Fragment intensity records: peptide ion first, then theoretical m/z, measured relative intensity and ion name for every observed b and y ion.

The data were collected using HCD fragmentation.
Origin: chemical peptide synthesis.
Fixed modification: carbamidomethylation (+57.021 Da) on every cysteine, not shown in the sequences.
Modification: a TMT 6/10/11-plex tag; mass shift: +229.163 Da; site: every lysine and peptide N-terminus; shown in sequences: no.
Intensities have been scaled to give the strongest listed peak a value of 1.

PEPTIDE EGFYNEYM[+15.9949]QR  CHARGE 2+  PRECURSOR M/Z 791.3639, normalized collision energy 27
1) Ion at 1407.609, int. 0.18 (b9)
2) Ion at 1279.550, int. 0.23 (b8)
3) Ion at 1223.515, int. 0.38 (y9)
4) Ion at 1166.494, int. 0.05 (y8)
5) Ion at 1132.515, int. 0.60 (b7)
6) Ion at 1019.425, int. 0.18 (y7)
7) Ion at 969.452, int. 1.00 (b6)
8) Ion at 856.362, int. 0.14 (y6)
9) Ion at 840.409, int. 0.32 (b5)
10) Ion at 742.319, int. 0.15 (y5)
11) Ion at 726.366, int. 0.28 (b4)
12) Ion at 613.276, int. 0.38 (y4)
13) Ion at 563.303, int. 0.34 (b3)
14) Ion at 450.213, int. 0.04 (y3)
15) Ion at 416.234, int. 0.16 (b2)
16) Ion at 359.213, int. 0.75 (b1)
17) Ion at 303.178, int. 0.13 (y2)
18) Ion at 175.119, int. 0.49 (y1)

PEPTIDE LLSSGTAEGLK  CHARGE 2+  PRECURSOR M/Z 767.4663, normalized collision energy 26
1) Ion at 1191.678, int. 0.92 (y10)
2) Ion at 1158.657, int. 0.38 (b10)
3) Ion at 1078.594, int. 0.87 (y9)
4) Ion at 1045.573, int. 0.14 (b9)
5) Ion at 991.562, int. 0.38 (y8)
6) Ion at 988.551, int. 0.69 (b8)
7) Ion at 904.530, int. 0.40 (y7)
8) Ion at 859.509, int. 0.25 (b7)
9) Ion at 847.509, int. 0.19 (y6)
10) Ion at 788.472, int. 0.25 (b6)
11) Ion at 746.461, int. 0.30 (y5)
12) Ion at 687.424, int. 0.15 (b5)
13) Ion at 675.424, int. 0.27 (y4)
14) Ion at 630.402, int. 0.32 (b4)
15) Ion at 596.343, int. 0.05 (y10^2)
16) Ion at 546.381, int. 0.81 (y3)
17) Ion at 543.370, int. 0.38 (b3)
18) Ion at 489.360, int. 0.09 (y2)
19) Ion at 456.338, int. 0.82 (b2)
20) Ion at 376.276, int. 0.64 (y1)
21) Ion at 343.254, int. 1.00 (b1)

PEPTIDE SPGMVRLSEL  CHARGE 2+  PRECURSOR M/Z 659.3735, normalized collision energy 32
1) Ion at 1001.545, int. 0.54 (y9)
2) Ion at 701.385, int. 0.15 (b5)
3) Ion at 602.317, int. 0.23 (b4)
4) Ion at 593.826, int. 0.46 (b9^2)
5) Ion at 529.305, int. 0.08 (b8^2)
6) Ion at 429.247, int. 0.23 (b6^2)
7) Ion at 317.202, int. 1.00 (b1)

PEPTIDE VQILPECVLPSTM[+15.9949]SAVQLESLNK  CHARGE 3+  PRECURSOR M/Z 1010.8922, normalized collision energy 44
1) Ion at 1317.758, int. 0.02 (y10)
2) Ion at 1281.744, int. 0.05 (b9)
3) Ion at 1230.725, int. 0.02 (y9)
4) Ion at 1168.660, int. 0.08 (b8)
5) Ion at 1159.688, int. 0.03 (y8)
6) Ion at 1069.591, int. 0.18 (b7)
7) Ion at 1060.620, int. 0.05 (y7)
8) Ion at 932.561, int. 0.10 (y6)
9) Ion at 909.561, int. 0.14 (b6)
10) Ion at 819.477, int. 0.13 (y5)
11) Ion at 780.518, int. 0.01 (b5)
12) Ion at 690.435, int. 0.18 (y4)
13) Ion at 683.465, int. 1.00 (b4)
14) Ion at 603.403, int. 0.09 (y3)
15) Ion at 570.381, int. 0.82 (b3)
16) Ion at 490.319, int. 0.25 (y2)
17) Ion at 457.297, int. 0.78 (b2)
18) Ion at 376.276, int. 0.25 (y1)
19) Ion at 329.239, int. 0.29 (b1)

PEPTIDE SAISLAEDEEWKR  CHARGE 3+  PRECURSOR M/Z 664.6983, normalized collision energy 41
1) Ion at 1491.764, int. 0.19 (y10)
2) Ion at 1404.732, int. 0.08 (y9)
3) Ion at 1291.648, int. 0.19 (y8)
4) Ion at 1274.631, int. 0.13 (b10)
5) Ion at 1220.611, int. 0.11 (y7)
6) Ion at 1145.589, int. 0.07 (b9)
7) Ion at 1091.568, int. 0.13 (y6)
8) Ion at 1016.546, int. 0.27 (b8)
9) Ion at 976.541, int. 0.19 (y5)
10) Ion at 909.488, int. 0.13 (b12^2)
11) Ion at 901.519, int. 0.11 (b7)
12) Ion at 847.499, int. 0.06 (y4)
13) Ion at 838.446, int. 0.07 (y12^2)
14) Ion at 802.928, int. 0.04 (y11^2)
15) Ion at 772.477, int. 0.31 (b6)
16) Ion at 746.386, int. 0.15 (y10^2)
17) Ion at 718.456, int. 0.13 (y3)
18) Ion at 702.870, int. 0.08 (y9^2)
19) Ion at 701.440, int. 0.60 (b5)
20) Ion at 646.328, int. 0.06 (y8^2)
21) Ion at 610.809, int. 0.03 (y7^2)
22) Ion at 588.355, int. 1.00 (b4)
23) Ion at 546.288, int. 0.17 (y6^2)
24) Ion at 532.377, int. 0.06 (y2)
25) Ion at 501.323, int. 0.62 (b3)
26) Ion at 488.774, int. 0.75 (y5^2)
27) Ion at 424.253, int. 0.26 (y4^2)
28) Ion at 388.239, int. 0.78 (b2)
29) Ion at 359.732, int. 0.29 (y3^2)
30) Ion at 317.202, int. 0.45 (b1)
31) Ion at 266.692, int. 0.04 (y2^2)
32) Ion at 175.119, int. 0.64 (y1)

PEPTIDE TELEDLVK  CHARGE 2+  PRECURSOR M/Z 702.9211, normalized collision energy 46
1) Ion at 1074.624, int. 0.02 (y7)
2) Ion at 1029.567, int. 0.04 (b7)
3) Ion at 945.582, int. 0.03 (y6)
4) Ion at 930.498, int. 0.13 (b6)
5) Ion at 832.498, int. 0.05 (y5)
6) Ion at 817.414, int. 1.00 (b5)
7) Ion at 703.455, int. 0.07 (y4)
8) Ion at 702.387, int. 0.20 (b4)
9) Ion at 588.428, int. 0.20 (y3)
10) Ion at 573.345, int. 0.18 (b3)
11) Ion at 475.344, int. 0.21 (y2)
12) Ion at 460.260, int. 0.66 (b2)
13) Ion at 376.276, int. 0.55 (y1)
14) Ion at 331.218, int. 0.33 (b1)

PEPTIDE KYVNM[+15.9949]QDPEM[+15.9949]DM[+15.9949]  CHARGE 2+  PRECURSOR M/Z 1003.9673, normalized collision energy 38
1) Ion at 1353.724, int. 0.14 (b7)
2) Ion at 1238.697, int. 0.03 (b6)
3) Ion at 1110.638, int. 0.03 (b5)
4) Ion at 963.603, int. 0.43 (b4)
5) Ion at 849.560, int. 0.32 (b3)
6) Ion at 790.413, int. 0.14 (b9^2)
7) Ion at 769.238, int. 0.03 (y6)
8) Ion at 750.491, int. 0.41 (b2)
9) Ion at 725.892, int. 0.05 (b8^2)
10) Ion at 677.365, int. 1.00 (b7^2)
11) Ion at 654.211, int. 0.32 (y5)
12) Ion at 619.852, int. 0.08 (b6^2)
13) Ion at 587.428, int. 0.70 (b1)
14) Ion at 428.116, int. 0.27 (y3)
15) Ion at 281.080, int. 0.30 (y2)
16) Ion at 166.053, int. 0.24 (y1)

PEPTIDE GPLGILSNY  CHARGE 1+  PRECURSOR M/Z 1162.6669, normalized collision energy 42
1) Ion at 867.550, int. 0.01 (b7)
2) Ion at 780.518, int. 0.04 (b6)
3) Ion at 667.434, int. 0.16 (b5)
4) Ion at 554.350, int. 1.00 (b4)
5) Ion at 497.328, int. 0.37 (b3)
6) Ion at 384.244, int. 0.14 (b2)
7) Ion at 287.192, int. 0.46 (b1)

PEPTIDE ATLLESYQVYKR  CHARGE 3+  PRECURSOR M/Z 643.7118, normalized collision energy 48
1) Ion at 1301.705, int. 0.03 (y8)
2) Ion at 1172.662, int. 0.05 (y7)
3) Ion at 1135.620, int. 0.03 (b8)
4) Ion at 922.567, int. 0.03 (y5)
5) Ion at 844.498, int. 0.20 (b6)
6) Ion at 794.509, int. 0.05 (y4)
7) Ion at 764.440, int. 0.02 (y10^2)
8) Ion at 757.466, int. 0.30 (b5)
9) Ion at 695.440, int. 0.05 (y3)
10) Ion at 628.423, int. 0.43 (b4)
11) Ion at 543.319, int. 0.03 (y6^2)
12) Ion at 532.377, int. 0.03 (y2)
13) Ion at 515.339, int. 1.00 (b3)
14) Ion at 402.255, int. 0.85 (b2)
15) Ion at 301.207, int. 0.52 (b1)
16) Ion at 175.119, int. 0.60 (y1)

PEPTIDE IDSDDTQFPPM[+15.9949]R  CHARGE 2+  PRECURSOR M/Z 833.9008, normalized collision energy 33
1) Ion at 1324.547, int. 0.04 (y11)
2) Ion at 1209.521, int. 0.05 (y10)
3) Ion at 1151.542, int. 0.58 (b8)
4) Ion at 1007.461, int. 0.07 (y8)
5) Ion at 1004.473, int. 0.39 (b7)
6) Ion at 892.435, int. 0.21 (y7)
7) Ion at 876.415, int. 0.09 (b6)
8) Ion at 775.367, int. 1.00 (b5)
9) Ion at 660.340, int. 0.46 (b4)
10) Ion at 545.313, int. 0.07 (b3)
11) Ion at 516.260, int. 0.16 (y4)
12) Ion at 458.281, int. 0.75 (b2)
13) Ion at 419.207, int. 0.04 (y3)
14) Ion at 343.254, int. 0.35 (b1)
15) Ion at 175.119, int. 0.34 (y1)

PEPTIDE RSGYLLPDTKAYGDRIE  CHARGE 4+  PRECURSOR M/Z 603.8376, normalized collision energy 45
1) Ion at 1131.636, int. 0.07 (b8)
2) Ion at 919.556, int. 0.17 (b6)
3) Ion at 823.394, int. 0.39 (y7)
4) Ion at 806.472, int. 0.56 (b5)
5) Ion at 803.936, int. 0.04 (y12^2)
6) Ion at 795.474, int. 0.03 (b10^2)
7) Ion at 752.357, int. 0.30 (y6)
8) Ion at 747.393, int. 0.62 (y11^2)
9) Ion at 698.867, int. 0.21 (y10^2)
10) Ion at 693.388, int. 0.66 (b4)
11) Ion at 676.360, int. 1.00 (y16^3)
12) Ion at 666.035, int. 0.06 (b14^3)
13) Ion at 641.354, int. 0.58 (y9^2)
14) Ion at 590.830, int. 0.08 (y8^2)
15) Ion at 589.294, int. 0.31 (y5)
16) Ion at 566.322, int. 0.33 (b8^2)
17) Ion at 554.331, int. 0.09 (b11^3)
18) Ion at 532.273, int. 0.05 (y4)
19) Ion at 530.652, int. 0.12 (b10^3)
20) Ion at 530.325, int. 0.20 (b3)
21) Ion at 508.808, int. 0.03 (b7^2)
22) Ion at 473.303, int. 0.03 (b2)
23) Ion at 460.282, int. 0.53 (b6^2)
24) Ion at 417.246, int. 0.80 (y3)
25) Ion at 403.740, int. 0.86 (b5^2)
26) Ion at 386.271, int. 0.12 (b1)
27) Ion at 347.198, int. 0.66 (b4^2)
28) Ion at 265.666, int. 0.29 (b3^2)
29) Ion at 261.145, int. 0.08 (y2)
30) Ion at 237.155, int. 0.08 (b2^2)
31) Ion at 193.639, int. 0.12 (b1^2)
32) Ion at 148.060, int. 0.09 (y1)